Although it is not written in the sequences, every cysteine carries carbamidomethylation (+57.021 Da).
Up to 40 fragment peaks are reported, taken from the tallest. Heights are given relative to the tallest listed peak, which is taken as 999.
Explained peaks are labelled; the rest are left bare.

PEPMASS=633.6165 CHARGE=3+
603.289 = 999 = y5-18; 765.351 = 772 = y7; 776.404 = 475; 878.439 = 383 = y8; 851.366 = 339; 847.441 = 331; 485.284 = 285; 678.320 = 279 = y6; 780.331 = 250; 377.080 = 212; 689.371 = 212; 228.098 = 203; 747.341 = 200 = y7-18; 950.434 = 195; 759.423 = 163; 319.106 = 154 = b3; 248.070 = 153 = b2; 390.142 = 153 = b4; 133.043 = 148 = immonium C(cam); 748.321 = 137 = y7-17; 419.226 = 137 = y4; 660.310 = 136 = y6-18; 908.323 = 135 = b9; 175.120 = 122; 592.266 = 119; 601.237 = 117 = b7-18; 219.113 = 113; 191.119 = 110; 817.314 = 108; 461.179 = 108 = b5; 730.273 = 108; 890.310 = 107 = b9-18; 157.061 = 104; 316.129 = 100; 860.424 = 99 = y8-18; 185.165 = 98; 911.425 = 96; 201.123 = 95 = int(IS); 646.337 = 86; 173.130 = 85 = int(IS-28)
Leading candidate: SCAAAGTECLISGW[Oxidation]GNTK
Match confidence: 0.75

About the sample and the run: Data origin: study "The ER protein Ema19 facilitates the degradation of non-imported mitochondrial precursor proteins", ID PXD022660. Organisms in this study: Chlamydomonas reinhardtii and Saccharomyces cerevisiae. Experimental condition: material: cell lysate; medium: full medium with 2% glucose; extract: GFP-Trap co-immunoprecipitation, on-bead tryptic digest. Proteolytic enzyme: trypsin. Measurements were performed with Q Exactive HF as the instrument. The software merged each recognised isotope cluster into one peak at charge 1.